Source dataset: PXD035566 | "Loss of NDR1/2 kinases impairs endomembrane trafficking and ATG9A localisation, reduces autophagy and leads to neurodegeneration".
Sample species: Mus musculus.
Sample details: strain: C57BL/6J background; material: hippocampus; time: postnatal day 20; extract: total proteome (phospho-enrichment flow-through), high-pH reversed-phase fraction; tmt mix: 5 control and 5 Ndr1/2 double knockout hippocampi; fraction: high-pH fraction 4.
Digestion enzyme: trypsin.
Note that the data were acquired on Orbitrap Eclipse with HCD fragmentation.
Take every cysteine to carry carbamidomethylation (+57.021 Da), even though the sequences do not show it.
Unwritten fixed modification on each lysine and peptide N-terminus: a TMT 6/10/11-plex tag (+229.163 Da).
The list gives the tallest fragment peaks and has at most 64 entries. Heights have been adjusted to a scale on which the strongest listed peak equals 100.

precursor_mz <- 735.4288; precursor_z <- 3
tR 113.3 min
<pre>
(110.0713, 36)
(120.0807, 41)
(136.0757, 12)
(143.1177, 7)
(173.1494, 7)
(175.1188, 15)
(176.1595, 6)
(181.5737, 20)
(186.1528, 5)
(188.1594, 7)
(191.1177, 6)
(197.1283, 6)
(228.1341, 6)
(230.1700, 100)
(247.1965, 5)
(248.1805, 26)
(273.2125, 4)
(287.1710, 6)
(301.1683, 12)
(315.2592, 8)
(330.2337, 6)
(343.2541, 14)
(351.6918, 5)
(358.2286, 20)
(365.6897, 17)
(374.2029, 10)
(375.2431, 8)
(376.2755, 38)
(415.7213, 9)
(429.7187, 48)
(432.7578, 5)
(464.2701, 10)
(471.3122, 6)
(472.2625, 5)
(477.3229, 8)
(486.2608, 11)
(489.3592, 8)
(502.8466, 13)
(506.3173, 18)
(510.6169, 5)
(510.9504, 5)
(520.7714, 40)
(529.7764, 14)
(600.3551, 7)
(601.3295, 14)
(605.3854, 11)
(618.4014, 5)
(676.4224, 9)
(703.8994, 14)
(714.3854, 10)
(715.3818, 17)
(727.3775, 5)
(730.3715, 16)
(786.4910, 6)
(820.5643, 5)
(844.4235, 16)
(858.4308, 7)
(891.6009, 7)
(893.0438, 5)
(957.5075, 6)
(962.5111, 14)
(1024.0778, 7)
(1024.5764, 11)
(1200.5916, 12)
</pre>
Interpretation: QLEDELQDLASKK [0.99]
Mods: only the fixed ones | Precursor error: -1.0 ppm | Explained intensity: 29% | Bond coverage: 10 of 12 | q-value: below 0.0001 | Taxon: Mus musculus | Measured neutral mass: 2203.265 Da | Stretches of unproven order: Q7-D8, S11-K12
Fragment matches: 230.17 = intact tag, 376.28 = y1+, 358.23 = b1+, 715.38 = b4+, 844.42 = b5+, 502.85 = y5++, 1200.59 = b8+, 600.36 = b3+, 891.60 = y4+, 957.51 = b6+, 330.23 = a1+, 471.31 = b2+, 820.56 = y3+